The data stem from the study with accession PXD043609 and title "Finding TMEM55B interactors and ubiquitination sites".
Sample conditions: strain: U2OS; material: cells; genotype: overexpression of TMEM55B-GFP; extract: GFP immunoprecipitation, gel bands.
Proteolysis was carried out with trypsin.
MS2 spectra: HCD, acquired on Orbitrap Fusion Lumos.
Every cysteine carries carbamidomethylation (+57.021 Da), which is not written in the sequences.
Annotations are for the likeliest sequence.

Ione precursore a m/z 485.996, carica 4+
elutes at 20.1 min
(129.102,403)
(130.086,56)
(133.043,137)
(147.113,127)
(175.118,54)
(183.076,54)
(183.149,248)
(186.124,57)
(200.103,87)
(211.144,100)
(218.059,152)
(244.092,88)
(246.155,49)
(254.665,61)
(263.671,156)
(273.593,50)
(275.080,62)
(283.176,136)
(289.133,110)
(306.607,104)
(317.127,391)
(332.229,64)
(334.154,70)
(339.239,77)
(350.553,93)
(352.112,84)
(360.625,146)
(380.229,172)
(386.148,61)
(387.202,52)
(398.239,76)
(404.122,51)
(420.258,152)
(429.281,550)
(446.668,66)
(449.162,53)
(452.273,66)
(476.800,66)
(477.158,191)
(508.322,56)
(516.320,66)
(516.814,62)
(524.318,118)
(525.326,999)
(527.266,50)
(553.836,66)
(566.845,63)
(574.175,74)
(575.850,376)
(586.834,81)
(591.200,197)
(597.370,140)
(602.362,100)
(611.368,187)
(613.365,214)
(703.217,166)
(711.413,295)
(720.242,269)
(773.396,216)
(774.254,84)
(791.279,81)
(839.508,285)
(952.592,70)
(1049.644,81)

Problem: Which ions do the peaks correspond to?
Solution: 525.33 [y10++], 429.28 [y4], 129.10 [y1-H2O], 317.13 [b3], 575.85 [y11++], 711.41 [y7], 839.51 [y8], 720.24 [b6], 183.15 [internal PI-CO], 591.20 [b5], 477.16 [b4], 611.37 [y12++], 380.23 [internal PPGK], 703.22 [b6-NH3], 263.67 [y5++], 218.06 [b2], 420.26 [y8++], 597.37 [y6], 133.04 [a1], 283.18 [internal PGK], 147.11 [y1], 524.32 [internal PIKNA], 289.13 [a3], 602.36 [y12-H2O++], 211.14 [internal PI], 350.55 [y10+++], 244.09 [internal NE], 774.25 [b7-NH3], 791.28 [b7], 1049.64 [y10], 339.24 [internal PIK], 574.18 [b5-NH3], 952.59 [y9], 476.80 [y9++], 332.23 [y3], 566.85 [y11-H2O++], 516.81 [y10-NH3++], 275.08 [internal CN], 186.12 [internal GK], 130.09 [y1-NH3], 449.16 [a4], 404.12 [internal CNE]

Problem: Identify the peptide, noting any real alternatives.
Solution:
1) CGVCNEATPIKNAPPGKK (confidence 99%)

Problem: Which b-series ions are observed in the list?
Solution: b2, b3, b4, b5, b6 and b7.

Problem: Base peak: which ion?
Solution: The annotation at m/z 525.326 is y10++, which stands for the last 10 residues (PIKNAPPGKK), charge 2+.

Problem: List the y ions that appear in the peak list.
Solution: y1, y3, y4, y5, y6, y7, y8, y9, y10, y11 and y12.

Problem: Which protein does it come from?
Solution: Type 1 phosphatidylinositol 4,5-bisphosphate 4-phosphatase (PIP4P1, Q86T03), residues 104 to 121.